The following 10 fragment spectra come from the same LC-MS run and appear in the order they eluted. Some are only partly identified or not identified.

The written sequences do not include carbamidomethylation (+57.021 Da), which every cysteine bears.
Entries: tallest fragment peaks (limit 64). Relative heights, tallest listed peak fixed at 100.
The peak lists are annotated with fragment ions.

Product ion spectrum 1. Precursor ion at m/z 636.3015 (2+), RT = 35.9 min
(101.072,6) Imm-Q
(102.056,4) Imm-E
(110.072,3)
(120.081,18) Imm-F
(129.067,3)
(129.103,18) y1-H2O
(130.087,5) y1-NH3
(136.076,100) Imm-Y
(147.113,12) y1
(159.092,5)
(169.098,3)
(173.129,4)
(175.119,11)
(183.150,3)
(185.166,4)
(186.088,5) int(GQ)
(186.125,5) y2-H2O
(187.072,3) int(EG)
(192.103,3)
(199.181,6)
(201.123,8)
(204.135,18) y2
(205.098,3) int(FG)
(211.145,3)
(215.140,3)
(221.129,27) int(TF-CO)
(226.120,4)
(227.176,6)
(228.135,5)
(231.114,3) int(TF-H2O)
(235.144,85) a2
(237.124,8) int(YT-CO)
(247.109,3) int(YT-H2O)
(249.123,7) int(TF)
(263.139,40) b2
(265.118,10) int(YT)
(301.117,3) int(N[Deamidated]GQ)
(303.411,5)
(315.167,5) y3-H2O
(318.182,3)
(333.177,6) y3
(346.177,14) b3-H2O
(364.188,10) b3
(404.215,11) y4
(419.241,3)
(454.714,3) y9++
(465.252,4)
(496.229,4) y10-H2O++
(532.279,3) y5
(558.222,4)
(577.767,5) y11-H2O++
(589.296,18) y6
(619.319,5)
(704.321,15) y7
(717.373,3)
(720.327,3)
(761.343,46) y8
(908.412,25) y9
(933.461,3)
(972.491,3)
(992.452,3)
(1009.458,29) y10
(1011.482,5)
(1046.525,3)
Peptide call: VYTFGN[Deamidated]GQAEGK
Conf.: 99%
Matched intensity: 83%; Bond coverage: 10 of 11; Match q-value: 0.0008; Measured neutral mass: 1270.588 Da

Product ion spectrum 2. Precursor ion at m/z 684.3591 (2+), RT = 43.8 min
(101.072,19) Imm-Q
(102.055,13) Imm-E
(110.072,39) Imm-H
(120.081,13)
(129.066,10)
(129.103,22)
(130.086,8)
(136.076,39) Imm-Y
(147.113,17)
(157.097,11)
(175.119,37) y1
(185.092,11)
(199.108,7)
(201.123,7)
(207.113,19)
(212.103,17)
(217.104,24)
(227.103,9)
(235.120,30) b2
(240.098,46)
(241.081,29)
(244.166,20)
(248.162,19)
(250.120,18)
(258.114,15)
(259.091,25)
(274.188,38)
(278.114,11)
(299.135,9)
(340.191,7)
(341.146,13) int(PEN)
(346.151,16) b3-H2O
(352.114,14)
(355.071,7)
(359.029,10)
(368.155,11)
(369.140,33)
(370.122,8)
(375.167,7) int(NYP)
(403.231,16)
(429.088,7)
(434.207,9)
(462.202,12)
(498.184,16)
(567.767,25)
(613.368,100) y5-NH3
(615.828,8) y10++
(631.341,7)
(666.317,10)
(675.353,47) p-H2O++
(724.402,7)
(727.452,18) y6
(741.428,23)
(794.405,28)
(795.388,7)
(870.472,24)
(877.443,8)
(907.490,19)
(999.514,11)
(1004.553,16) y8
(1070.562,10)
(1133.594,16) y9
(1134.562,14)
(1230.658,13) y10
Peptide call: HPENYPQLTIR
Conf.: 99%
Matched intensity: 37%; Bond coverage: 5 of 10; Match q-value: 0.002; Measured neutral mass: 1366.704 Da

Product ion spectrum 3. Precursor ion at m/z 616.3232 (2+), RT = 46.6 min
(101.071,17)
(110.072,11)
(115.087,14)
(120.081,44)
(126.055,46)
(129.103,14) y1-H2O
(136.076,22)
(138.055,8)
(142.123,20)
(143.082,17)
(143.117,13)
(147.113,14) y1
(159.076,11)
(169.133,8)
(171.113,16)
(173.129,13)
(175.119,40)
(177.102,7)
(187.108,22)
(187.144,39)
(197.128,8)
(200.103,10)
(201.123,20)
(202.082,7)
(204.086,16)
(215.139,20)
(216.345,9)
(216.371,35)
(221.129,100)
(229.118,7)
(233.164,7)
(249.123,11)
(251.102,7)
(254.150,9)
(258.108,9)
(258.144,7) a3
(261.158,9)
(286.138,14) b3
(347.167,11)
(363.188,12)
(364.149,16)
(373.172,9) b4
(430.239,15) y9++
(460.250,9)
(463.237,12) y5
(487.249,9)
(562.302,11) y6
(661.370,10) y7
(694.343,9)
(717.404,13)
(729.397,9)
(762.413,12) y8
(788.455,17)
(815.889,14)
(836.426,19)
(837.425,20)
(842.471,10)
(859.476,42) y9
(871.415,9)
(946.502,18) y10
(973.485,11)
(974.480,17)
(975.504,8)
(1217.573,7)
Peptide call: GDISPTVVAGGMK
Conf.: 99%
Matched intensity: 17%; Bond coverage: 7 of 12; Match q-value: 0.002; Measured neutral mass: 1230.632 Da

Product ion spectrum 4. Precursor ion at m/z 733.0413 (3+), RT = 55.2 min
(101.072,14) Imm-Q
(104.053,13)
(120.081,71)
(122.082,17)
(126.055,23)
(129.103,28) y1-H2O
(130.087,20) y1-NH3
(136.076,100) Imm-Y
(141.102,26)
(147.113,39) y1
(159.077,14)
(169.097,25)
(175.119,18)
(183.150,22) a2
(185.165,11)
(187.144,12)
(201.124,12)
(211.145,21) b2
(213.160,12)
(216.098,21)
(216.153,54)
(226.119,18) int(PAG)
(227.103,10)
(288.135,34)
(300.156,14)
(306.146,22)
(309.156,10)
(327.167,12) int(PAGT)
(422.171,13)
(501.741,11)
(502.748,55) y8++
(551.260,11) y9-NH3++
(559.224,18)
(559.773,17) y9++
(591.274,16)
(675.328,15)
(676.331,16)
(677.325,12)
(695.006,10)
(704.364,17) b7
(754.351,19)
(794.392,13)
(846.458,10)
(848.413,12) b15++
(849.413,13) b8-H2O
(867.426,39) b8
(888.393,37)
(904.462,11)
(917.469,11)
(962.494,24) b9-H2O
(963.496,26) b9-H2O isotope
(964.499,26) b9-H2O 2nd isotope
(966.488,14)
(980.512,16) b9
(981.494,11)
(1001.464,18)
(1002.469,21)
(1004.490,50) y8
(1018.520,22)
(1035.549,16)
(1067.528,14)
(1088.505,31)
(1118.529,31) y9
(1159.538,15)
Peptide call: IPAGTTYYLVNPHDH[Oxidation]QNLK
Conf.: 15%
Runners-up: IPAGTTYYLVNPH[Oxidation]DHQNLK (prob. 15%); IPAGTTYYLVNP[Oxidation]HDHQNLK (prob. 5%)
Measured neutral mass: 2196.102 Da

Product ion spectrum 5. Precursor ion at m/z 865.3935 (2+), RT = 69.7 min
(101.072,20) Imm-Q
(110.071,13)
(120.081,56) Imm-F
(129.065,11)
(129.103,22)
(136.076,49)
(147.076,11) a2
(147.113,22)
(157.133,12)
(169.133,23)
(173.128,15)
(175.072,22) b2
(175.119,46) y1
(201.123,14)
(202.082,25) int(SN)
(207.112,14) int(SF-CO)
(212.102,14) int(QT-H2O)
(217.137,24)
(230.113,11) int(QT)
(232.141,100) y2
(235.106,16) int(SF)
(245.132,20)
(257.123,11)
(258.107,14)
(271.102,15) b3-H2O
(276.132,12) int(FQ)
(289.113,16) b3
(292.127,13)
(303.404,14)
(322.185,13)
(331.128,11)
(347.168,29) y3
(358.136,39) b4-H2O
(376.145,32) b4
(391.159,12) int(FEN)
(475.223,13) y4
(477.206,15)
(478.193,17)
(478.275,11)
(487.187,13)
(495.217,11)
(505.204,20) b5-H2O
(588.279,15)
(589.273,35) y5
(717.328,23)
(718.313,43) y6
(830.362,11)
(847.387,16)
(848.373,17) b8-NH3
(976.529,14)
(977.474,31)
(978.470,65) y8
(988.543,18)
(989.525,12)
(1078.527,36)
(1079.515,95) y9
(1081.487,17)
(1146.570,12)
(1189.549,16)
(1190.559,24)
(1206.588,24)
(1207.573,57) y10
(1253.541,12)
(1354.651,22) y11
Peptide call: SSNSFQTLFENQN[Deamidated]GR
Conf.: 99%
Matched intensity: 57%; Bond coverage: 12 of 14; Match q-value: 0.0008; Measured neutral mass: 1728.772 Da

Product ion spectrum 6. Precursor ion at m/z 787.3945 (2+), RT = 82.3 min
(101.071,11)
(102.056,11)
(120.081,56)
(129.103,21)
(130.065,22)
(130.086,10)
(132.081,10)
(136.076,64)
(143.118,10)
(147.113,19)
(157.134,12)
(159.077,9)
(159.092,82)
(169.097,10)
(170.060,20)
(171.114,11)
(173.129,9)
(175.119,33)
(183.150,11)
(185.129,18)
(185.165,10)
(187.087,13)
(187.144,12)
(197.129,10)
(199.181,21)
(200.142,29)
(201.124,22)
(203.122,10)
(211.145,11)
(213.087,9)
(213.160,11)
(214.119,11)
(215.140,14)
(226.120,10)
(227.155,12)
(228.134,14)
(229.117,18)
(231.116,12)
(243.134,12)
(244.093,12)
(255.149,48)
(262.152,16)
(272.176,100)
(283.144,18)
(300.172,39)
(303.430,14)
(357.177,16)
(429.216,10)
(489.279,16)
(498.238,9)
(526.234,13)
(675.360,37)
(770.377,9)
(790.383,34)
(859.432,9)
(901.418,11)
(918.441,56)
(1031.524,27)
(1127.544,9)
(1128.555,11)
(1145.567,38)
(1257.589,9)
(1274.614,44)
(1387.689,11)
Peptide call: no reliable match
Measured neutral mass: 1572.774 Da

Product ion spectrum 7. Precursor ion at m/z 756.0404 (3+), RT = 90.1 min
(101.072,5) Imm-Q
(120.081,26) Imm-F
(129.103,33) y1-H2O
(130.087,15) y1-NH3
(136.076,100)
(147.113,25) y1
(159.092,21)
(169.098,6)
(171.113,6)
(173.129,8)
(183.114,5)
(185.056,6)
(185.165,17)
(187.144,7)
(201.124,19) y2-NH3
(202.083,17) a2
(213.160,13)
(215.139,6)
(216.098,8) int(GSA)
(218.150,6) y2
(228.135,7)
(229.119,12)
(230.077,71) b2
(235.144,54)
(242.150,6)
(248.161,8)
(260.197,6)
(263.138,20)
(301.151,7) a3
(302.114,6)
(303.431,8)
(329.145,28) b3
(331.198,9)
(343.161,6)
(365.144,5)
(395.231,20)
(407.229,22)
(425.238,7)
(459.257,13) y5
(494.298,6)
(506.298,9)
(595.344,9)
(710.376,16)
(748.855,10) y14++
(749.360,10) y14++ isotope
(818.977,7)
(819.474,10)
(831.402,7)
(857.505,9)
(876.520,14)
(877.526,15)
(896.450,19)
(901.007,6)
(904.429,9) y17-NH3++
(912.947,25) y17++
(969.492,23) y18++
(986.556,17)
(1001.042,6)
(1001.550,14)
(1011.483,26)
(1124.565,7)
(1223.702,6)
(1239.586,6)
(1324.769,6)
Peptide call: DNVISQIPSQVQELAFPGSAK + a calcium ion in place of two protons (+37.947 Da) (site open)
Conf.: 40%
Measured neutral mass: 2265.099 Da

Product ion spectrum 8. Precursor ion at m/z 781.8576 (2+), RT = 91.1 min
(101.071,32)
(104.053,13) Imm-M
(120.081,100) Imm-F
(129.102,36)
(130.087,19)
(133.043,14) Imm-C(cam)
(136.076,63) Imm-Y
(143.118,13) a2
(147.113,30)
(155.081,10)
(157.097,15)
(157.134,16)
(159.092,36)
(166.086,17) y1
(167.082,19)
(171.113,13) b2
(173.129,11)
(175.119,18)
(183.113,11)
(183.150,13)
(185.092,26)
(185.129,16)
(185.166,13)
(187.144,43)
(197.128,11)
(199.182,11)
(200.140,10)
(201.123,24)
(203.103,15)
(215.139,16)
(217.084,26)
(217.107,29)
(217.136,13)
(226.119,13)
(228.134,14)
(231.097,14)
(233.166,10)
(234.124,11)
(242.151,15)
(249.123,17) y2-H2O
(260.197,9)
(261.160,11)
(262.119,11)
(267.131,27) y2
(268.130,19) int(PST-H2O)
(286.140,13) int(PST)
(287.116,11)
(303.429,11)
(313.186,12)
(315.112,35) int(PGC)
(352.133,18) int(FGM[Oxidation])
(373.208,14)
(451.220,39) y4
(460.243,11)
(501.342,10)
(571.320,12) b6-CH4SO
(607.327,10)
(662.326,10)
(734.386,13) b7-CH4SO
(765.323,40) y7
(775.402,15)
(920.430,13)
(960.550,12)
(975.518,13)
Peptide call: GIFGM[Oxidation]IYPGCPSTF
Conf.: 60%
Measured neutral mass: 1561.701 Da

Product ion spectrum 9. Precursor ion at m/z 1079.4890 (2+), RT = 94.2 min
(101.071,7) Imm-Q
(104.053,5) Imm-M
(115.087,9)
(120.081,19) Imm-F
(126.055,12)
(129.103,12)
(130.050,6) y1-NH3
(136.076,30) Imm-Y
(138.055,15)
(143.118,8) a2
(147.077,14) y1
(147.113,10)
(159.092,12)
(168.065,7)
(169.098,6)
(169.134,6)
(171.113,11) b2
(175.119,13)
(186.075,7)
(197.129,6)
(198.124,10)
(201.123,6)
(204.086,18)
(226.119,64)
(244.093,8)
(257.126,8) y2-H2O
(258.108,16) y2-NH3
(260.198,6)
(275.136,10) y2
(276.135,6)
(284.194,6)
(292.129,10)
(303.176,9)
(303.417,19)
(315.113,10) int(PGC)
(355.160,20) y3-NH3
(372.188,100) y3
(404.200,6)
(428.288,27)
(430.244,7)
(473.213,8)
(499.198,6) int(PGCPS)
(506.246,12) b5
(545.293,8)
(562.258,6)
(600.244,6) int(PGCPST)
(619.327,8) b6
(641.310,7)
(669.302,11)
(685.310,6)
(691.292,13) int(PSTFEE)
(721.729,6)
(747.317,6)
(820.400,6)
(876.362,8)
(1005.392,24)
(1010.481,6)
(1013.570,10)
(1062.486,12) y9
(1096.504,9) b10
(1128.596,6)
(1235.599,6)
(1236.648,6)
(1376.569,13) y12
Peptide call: GIFGMIYPGCPSTFEEPQQ
Conf.: 90%
Matched intensity: 43%; Bond coverage: 8 of 18; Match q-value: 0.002; Measured neutral mass: 2156.963 Da

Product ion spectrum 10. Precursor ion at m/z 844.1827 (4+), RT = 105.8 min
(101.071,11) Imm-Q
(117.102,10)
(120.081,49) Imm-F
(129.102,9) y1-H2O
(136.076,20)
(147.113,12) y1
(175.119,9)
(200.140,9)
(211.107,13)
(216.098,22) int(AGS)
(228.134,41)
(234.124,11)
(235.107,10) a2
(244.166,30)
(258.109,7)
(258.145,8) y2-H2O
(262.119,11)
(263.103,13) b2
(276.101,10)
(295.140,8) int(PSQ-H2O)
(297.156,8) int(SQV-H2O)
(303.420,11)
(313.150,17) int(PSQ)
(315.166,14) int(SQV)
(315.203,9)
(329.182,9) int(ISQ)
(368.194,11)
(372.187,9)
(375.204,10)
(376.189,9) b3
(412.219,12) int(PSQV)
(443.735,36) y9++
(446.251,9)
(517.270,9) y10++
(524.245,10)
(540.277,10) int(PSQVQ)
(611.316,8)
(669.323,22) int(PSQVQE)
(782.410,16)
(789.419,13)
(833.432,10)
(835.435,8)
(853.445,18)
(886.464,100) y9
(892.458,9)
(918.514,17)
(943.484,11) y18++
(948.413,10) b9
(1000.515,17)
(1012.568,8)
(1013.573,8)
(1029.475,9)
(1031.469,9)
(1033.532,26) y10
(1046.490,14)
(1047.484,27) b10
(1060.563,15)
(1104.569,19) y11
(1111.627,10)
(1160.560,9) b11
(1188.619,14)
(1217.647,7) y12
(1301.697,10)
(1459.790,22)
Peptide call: N[Deamidated]FLAGSQDNVISQIPSQVQELAFPGSAQAVEK
Conf.: 50%
Runners-up: NFLAGSQDN[Deamidated]VISQIPSQVQELAFPGSAQAVEK (prob. 30%); NFLAGSQ[Deamidated]DNVISQIPSQVQELAFPGSAQAVEK (prob. 5%)
Measured neutral mass: 3372.702 Da

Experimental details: Digestion was done with trypsin. Fragmented by HCD.